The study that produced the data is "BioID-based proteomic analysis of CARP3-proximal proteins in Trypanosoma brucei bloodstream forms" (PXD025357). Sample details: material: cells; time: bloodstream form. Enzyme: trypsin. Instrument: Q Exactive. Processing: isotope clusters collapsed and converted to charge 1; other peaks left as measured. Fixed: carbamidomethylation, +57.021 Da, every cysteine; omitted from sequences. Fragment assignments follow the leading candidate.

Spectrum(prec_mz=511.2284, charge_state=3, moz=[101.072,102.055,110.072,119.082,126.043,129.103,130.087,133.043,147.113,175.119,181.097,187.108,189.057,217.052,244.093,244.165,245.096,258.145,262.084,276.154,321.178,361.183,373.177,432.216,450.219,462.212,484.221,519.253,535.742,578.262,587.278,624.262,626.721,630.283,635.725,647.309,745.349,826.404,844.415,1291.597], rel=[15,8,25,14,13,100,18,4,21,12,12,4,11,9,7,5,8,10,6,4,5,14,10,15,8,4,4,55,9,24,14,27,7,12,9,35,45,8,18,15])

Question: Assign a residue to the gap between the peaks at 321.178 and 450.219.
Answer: Observed difference: 129.041. Matching residue: glutamate (E). Residue mass: 129.043.

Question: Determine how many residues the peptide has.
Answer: 14 residues in total.

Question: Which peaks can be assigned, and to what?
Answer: imm Q at 101.072 | imm E at 102.055 | imm H at 110.072 | y1-18 at 129.103 | y1-17 at 130.087 | y1 at 147.113 | b2-64 at 181.097 | b2 at 245.096 | int. VGT at 258.145 | y3 at 321.178 | y7^2+ at 373.177 | y4 at 450.219 | y10-17^2+ at 535.742 | y5 at 587.278 | b6-64 at 624.262 | y7 at 745.349 | y8-18 at 826.404 | y8 at 844.415

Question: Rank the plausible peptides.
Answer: M(+15.99)PEAQDVGTHESSK, 0.99

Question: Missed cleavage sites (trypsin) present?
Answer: No.

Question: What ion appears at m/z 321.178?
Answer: The annotation at m/z 321.178 is y3, which stands for the last 3 residues (SSK), charge 1+.

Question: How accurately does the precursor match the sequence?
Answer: The calculated value is m/z 511.2280, and the resulting error is +0.9 ppm.

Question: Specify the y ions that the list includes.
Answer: y1, y3, y4, y5, y7 and y8.